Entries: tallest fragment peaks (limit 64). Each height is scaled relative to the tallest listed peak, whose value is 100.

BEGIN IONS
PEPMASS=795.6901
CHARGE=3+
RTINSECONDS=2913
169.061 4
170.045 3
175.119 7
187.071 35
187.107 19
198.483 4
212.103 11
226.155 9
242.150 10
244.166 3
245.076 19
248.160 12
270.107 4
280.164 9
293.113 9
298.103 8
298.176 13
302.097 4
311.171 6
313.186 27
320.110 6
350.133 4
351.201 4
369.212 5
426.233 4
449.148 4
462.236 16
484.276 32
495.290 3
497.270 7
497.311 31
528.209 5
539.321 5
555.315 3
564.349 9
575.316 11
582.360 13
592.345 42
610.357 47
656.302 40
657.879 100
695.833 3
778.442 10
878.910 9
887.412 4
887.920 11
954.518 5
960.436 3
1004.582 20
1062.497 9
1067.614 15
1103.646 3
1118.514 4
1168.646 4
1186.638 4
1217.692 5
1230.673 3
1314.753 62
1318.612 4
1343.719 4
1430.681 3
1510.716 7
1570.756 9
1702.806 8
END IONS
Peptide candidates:
* KPWEDPKDYSALGTNAYEGED - 0.90
Mods: none; Chemical formula: C105H149N25O39; Error: +1.7 ppm; Share of listed intensity explained: 14%; Backbone bonds with an ion: 7 of 20; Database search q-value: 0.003; Protein match: FAS1 domain-containing protein (SMACR_05783, A0A8S8ZEW8); Location: 132-152; Protein's organism: Sordaria macrospora; Precursor neutral mass: 2384.048 Da; Order not fixed by the main ion series: K1-P2, W3-D5, P6-L12, G13-N15, G19-D21
Fragment assignments:
656.302	b5+
245.076	y2-H2O+
226.155	b2+
878.910	b16-NH3++
1570.756	b14-H2O+
1702.806	b15+
320.110	y3+
449.148	y4+
887.412	b16++
302.097	y3-H2O+
960.436	b17-NH3++
1430.681	b12+

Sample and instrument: The sample analysed here came from Sordaria macrospora. Conditions of this sample: strain: R19027 (wild type); genotype: wild type; genome: PRJNA391581; material: mycelium; time: 7 days; medium: BMM liquid medium; method: trypsin digestion, pH 8. Proteolysis: trypsin.